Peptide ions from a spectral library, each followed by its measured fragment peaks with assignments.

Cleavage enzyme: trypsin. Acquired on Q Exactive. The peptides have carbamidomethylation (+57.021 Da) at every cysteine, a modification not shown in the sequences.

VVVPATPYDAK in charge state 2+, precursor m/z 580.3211
147.11:87 "y1+"
157.13:24
169.10:78 "internal-PA"
171.11:55
171.15:537 "a2+"
175.12:173
187.14:25
199.14:999 "b2+"
199.18:22
201.12:27 "y2-NH3+"
215.14:44
218.15:147 "y2+"
286.14:23
298.21:26 "b3+"
422.71:51 "y8-H2O++"
431.72:403 "y8++"
593.29:384 "y5+"
645.28:47 "internal-PATPYD"
694.33:149 "y6+"
703.37:22
761.37:181
763.40:24
765.37:129 "y7+"
795.41:49
862.42:942 "y8+"
961.49:54 "y9+"
ID confidence: very high, 99%

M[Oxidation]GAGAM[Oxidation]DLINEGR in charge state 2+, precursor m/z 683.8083
175.12:286 "y1+"
205.06:999 "b2+"
212.10:292 "b3-CH4SO+"
232.14:472 "y2+"
276.10:577 "b3+"
340.16:195 "b5-CH4SO+"
341.64:196
361.18:202 "y3+"
475.22:979 "y4+"
522.25:54
588.31:727 "y5+"
651.80:53 "precursor-CH4SO++"
652.31:112
701.39:595 "y6+"
816.42:637 "y7+"
899.45:250 "y8-CH4SO+"
963.45:354 "y8+"
970.49:55 "y9-CH4SO+"
974.49:198
1027.51:694 "y10-CH4SO+"
1034.49:107 "y9+"
1091.51:820 "y10+"
ID confidence: very high, 99%

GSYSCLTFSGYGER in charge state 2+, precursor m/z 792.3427
147.11:27
175.12:273 "y1+"
201.12:24
215.14:59 "internal-LT"
248.07:24 "internal-SC"
290.11:99 "b3-H2O+"
361.18:104 "y3+"
395.15:49 "b4+"
434.23:134
547.32:54
581.27:219 "y5+"
668.30:413 "y6+"
815.36:557 "y7+"
869.44:23
916.41:999 "y8+"
1029.49:419 "y9+"
1189.53:281 "y10+"
1276.56:291 "y11+"
ID confidence: very high, 99%